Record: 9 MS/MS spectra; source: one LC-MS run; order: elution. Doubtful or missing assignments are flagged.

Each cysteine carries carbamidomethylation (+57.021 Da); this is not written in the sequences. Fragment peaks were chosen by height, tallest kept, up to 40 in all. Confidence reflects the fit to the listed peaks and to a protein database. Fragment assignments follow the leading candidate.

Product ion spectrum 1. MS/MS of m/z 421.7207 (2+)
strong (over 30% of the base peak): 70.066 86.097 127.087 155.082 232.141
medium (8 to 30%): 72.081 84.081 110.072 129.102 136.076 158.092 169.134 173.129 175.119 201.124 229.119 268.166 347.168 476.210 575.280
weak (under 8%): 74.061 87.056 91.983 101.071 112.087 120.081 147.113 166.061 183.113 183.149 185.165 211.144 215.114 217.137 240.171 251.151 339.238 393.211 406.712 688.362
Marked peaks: 175.12 [y1 +R], 232.14 [y2 +G], 347.17 [y3 +D], 476.21 [y4 +E], 575.28 [y5 +V], 688.36 [y6 +L], 393.21 [y7^2 +P], 155.08 [b2 +GP], 268.17 [b3 +L], 158.09 [y1-NH3], 215.11 [y2-NH3], 127.09 [a2], 240.17 [a3], 183.15 [int PL-CO], 201.12 [int VE-CO], 211.14 [int PL], 229.12 [int VE], 70.07 [imm P], 72.08 [imm V], 86.10 [imm L/I], 112.09 [imm R-NH3]
Ranked matches: {"GPLVEDGR": 0.90}
Modified residues: none
Backbone bonds with an ion: 7 of 7
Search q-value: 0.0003
Observed mass: 841.427 Da

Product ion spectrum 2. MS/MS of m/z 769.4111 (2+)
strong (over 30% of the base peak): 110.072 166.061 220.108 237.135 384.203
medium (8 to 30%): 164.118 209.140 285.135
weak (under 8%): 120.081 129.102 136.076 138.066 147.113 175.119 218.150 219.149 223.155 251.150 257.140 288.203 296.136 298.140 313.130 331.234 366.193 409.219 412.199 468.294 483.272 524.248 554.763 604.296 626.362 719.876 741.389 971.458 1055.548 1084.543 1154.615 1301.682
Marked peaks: 147.11 [y1 +K], 218.15 [y2 +A], 331.23 [y3 +I], 468.29 [y4 +H], 626.36 [y6 +GT], 741.39 [y7 +D], 1055.55 [y10 +SNI], 1154.62 [y11 +V], 1301.68 [y12 +F], 719.88 [y13^2 +H], 237.14 [b2 +VH], 384.20 [b3 +F], 483.27 [b4 +V], 604.30 [b11^2], 129.10 [y1-H2O], 366.19 [b3-H2O], 209.14 [a2], 223.16 [int HI-CO], 251.15 [int HI], 257.14 [int HF-CO], 285.14 [int HF], 296.14 [int GTH], 409.22 [int GTHI], 110.07 [imm H], 120.08 [imm F]
Ranked matches: {"VHFVSNIDGTHIAK": 0.99}
Modified residues: none
Backbone bonds with an ion: 10 of 13
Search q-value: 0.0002
Observed mass: 1536.808 Da

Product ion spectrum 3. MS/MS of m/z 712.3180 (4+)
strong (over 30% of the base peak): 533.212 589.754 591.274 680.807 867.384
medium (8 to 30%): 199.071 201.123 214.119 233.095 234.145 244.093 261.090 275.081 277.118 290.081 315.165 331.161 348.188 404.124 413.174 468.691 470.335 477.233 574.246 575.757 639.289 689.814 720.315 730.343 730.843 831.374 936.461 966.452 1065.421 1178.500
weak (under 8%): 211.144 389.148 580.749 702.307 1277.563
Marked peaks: 234.15 [y2 +SK], 348.19 [y3 +N], 477.23 [y4 +E], 591.27 [y5 +N], 720.32 [y6 +E], 867.38 [y7 +F], 966.45 [y8 +V], 468.69 [b10^2], 1065.42 [b11 +E], 533.21 [b11^2], 1178.50 [b12 +I], 589.75 [b12^2], 1277.56 [b13 +V], 639.29 [b13^2], 689.81 [b14^2 +T], 331.16 [y3-NH3], 574.25 [y5-NH3], 702.31 [y6-H2O], 580.75 [b12-H2O^2], 680.81 [b14-H2O^2], 730.34 [b15-H2O^2], 201.12 [int VT], 214.12 [int VN], 244.09 [int EN], 275.08 [int NC], 277.12 [int FE], 290.08 [int CE], 315.17 [int TVN], 389.15 [int CEV], 404.12 [int NCE], 730.84 [b15-H2O^2 M+1]
Ranked matches: {"GSHSHGMGGQEIVTVNCEVFENENSK": 0.90}
Modified residues: only the fixed ones
Backbone bonds with an ion: 12 of 25
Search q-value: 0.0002
Observed mass: 2845.243 Da

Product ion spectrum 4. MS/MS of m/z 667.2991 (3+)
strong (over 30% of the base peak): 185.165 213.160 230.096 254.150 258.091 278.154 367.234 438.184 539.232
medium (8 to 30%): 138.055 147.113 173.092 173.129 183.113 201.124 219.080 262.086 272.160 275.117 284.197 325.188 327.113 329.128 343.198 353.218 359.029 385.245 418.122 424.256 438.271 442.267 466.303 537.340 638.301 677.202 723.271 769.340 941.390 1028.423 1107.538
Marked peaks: 147.11 [y1 +K], 278.15 [y2 +M], 438.18 [y3 +C], 539.23 [y4 +T], 638.30 [y5 +V], 769.34 [y6 +M], 941.39 [y8 +GD], 1028.42 [y9 +S], 723.27 [y12^2 +PCC], 213.16 [b2 +IV], 284.20 [b3 +A], 385.25 [b4 +T], 367.23 [b4-H2O], 466.30 [b5-H2O], 537.34 [b6-H2O], 185.17 [a2], 173.09 [int AT], 173.13 [int TV-CO], 183.11 [int TV-H2O], 201.12 [int TV], 230.10 [int PC-CO], 254.15 [int VAT-H2O], 258.09 [int PC], 262.09 [int TC], 272.16 [int VAT], 329.13 [int APC], 343.20 [int ATVA], 418.12 [int PCC], 677.20 [int PCCSGD]
Ranked matches: {"IVATVAPCCSGDMVTCMK": 0.99}
Modified residues: only the fixed ones
Backbone bonds with an ion: 12 of 17
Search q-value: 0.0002
Observed mass: 1998.875 Da

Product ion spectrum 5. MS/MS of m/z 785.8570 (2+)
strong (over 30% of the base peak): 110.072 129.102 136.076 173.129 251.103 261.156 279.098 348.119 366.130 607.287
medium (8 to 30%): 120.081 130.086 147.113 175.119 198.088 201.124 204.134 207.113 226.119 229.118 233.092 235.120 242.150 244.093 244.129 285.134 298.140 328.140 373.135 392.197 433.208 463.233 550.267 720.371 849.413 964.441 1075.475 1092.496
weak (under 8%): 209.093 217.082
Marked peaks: 147.11 [y1 +K], 261.16 [y2 +N], 392.20 [y3 +M], 463.23 [y4 +A], 550.27 [y5 +S], 607.29 [y6 +G], 720.37 [y7 +L], 849.41 [y8 +E], 1092.50 [y10 +QD], 279.10 [b2 +YD], 366.13 [b3 +S], 129.10 [y1-H2O], 130.09 [y1-NH3], 244.13 [y2-NH3], 1075.48 [y10-NH3], 348.12 [b3-H2O], 251.10 [a2], 173.13 [int SL-CO], 201.12 [int SL], 242.15 [int LQ], 244.09 [int QD], 373.14 [int QDE], 136.08 [imm Y]
Ranked matches: {"YDSLQDELGSAMNK": 0.99}
Modified residues: none
Backbone bonds with an ion: 11 of 13
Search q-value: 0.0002
Observed mass: 1569.699 Da

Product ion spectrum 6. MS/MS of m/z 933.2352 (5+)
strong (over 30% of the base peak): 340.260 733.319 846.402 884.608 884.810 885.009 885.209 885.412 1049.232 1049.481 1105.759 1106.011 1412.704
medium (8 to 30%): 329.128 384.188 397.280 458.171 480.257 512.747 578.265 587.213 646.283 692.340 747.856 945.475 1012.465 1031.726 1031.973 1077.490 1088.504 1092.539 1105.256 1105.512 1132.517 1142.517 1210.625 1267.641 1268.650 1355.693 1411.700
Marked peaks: 733.32 [y6], 846.40 [y7 +L], 945.48 [y8 +V], 1092.54 [y9 +F], 692.34 [y12^2 +PGH], 1088.50 [y28^3], 1012.47 [b26^3], 747.86 [y13-H2O^2], 329.13 [int PCA], 384.19 [int PQAS], 458.17 [int PCAE], 587.21 [int PCAEE], 646.28 [int PQASFD]
Ranked matches: {"IMPQASFDQLHMVSETVHDVLHACCKDEPGHFVLPCAEEK": 0.60, "another sequence or form": 0.40}
Observed mass: 4661.140 Da
Probable co-eluting peptide: LLILGSGPAGYTAAVYAAR [z=2] - 340.26 [b3], 480.26 [y4], 1210.63 [y12], 1267.64 [y13], 1411.70 [y15]

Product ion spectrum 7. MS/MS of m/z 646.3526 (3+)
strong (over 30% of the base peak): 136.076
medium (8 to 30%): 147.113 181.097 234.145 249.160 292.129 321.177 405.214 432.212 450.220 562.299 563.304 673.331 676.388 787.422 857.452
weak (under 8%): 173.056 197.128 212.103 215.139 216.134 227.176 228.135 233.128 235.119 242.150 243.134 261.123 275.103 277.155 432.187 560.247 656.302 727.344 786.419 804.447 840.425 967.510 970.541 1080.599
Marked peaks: 147.11 [y1 +K], 234.15 [y2 +S], 321.18 [y3 +S], 450.22 [y4 +E], 563.30 [y5 +L], 676.39 [y6 +I], 804.45 [y7 +Q], 967.51 [y8 +Y], 1080.60 [y9 +L], 673.33 [b6], 786.42 [b7 +L], 857.45 [b8 +A], 970.54 [b9 +L], 216.13 [y2-H2O], 432.21 [y4-H2O], 787.42 [y7-NH3], 656.30 [b6-NH3], 840.43 [b8-NH3], 215.14 [int LE-CO], 227.18 [int IL], 233.13 [int PY-CO], 242.15 [int QL], 243.13 [int LE], 249.16 [int LY-CO], 261.12 [int PY], 277.16 [int LY], 292.13 [int YQ], 405.21 [int LYQ], 432.19 [int PYGN], 560.25 [int PYGNQ], 136.08 [imm Y]
Ranked matches: {"LPYGNQLALYQILESSK": 0.99}
Modified residues: none
Backbone bonds with an ion: 11 of 16
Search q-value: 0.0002
Observed mass: 1936.036 Da

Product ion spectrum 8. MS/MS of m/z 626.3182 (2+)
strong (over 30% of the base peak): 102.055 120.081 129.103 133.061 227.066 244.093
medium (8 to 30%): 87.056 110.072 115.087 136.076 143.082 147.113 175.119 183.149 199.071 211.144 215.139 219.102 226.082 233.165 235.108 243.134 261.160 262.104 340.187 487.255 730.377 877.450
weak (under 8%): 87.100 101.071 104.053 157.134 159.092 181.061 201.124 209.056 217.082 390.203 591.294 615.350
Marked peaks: 133.06 [y1 +N], 262.10 [y2 +E], 730.38 [b6], 877.45 [b7 +F], 244.09 [y2-H2O], 487.26 [b8-NH3^2], 235.11 [a2], 340.19 [int PLE], 390.20 [int LEF], 87.06 [imm N], 102.06 [imm E], 120.08 [imm F]
Ranked matches: {"DFKPLEFLEN": 0.90}
Modified residues: none
Backbone bonds with an ion: 4 of 9
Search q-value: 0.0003
Observed mass: 1250.622 Da

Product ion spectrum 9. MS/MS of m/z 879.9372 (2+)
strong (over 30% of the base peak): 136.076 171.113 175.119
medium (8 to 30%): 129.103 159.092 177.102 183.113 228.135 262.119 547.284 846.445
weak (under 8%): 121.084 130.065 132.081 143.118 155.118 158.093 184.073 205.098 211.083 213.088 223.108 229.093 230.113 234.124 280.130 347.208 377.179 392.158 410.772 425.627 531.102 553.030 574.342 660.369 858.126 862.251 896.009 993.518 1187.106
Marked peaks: 175.12 [y1 +R], 377.18 [y3 +SD], 547.28 [y5 +GL], 660.37 [y6 +I], 846.45 [y7 +W], 993.52 [y8 +F], 171.11 [b2 +IG], 228.14 [b3 +G], 158.09 [y1-NH3], 143.12 [a2], 177.10 [int GF-CO], 205.10 [int GF], 229.09 [int NN], 234.12 [int FN-CO], 262.12 [int FN], 392.16 [int NNY], 136.08 [imm Y], 159.09 [imm W]
Ranked matches: {"IGGFNNYFWIGLSDR": 0.99}
Modified residues: none
Backbone bonds with an ion: 8 of 14
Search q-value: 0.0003
Observed mass: 1757.860 Da

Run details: Enzymatic digestion was performed using trypsin. The mass spectrometer used was Q Exactive, with HCD as the fragmentation method.